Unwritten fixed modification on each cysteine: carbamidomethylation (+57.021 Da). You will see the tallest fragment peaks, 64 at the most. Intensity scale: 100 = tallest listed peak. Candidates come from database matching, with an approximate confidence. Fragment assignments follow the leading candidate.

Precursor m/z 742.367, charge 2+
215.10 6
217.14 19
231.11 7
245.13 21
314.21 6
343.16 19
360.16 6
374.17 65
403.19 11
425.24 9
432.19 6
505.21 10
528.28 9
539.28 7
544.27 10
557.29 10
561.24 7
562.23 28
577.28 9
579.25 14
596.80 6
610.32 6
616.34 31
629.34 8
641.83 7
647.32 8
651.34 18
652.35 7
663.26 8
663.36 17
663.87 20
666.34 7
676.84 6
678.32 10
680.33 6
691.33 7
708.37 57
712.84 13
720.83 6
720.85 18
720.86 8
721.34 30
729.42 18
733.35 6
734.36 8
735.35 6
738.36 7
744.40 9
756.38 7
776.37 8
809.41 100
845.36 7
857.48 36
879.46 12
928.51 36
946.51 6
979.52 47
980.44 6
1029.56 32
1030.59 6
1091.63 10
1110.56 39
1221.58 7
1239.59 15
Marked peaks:
ion	m/z
y8	809.41
b3	374.17
y7	708.37
y10	979.52
y11	1110.56
b5	562.23
b2	245.13
a2	217.14
y6	651.34
y12	1239.59
b4	505.21
y4	425.24
b7	776.37
y12-H2O	1221.58
p-H2O²⁺	733.35
y13²⁺	676.84
What it could be:
1. MLEMGITGPEGHVL (0.99)
Molecular formula: C64H106N16O20S2
Calculated monoisotopic mass: 1482.7211 Da
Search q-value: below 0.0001
From protein: Dihydropyrimidinase-related protein 3 (DPYSL3, Q14195)
Organism: Homo sapiens
Observed mass: 1482.719 Da
Order taken from the database: P9-E10, G11-L14

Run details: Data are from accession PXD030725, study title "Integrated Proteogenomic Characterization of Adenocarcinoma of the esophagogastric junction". The sample derives from Homo sapiens. Experimental condition: material: esophagogastric junction tissue. Digestion of the proteins employed trypsin. MS/MS acquired on autoflex.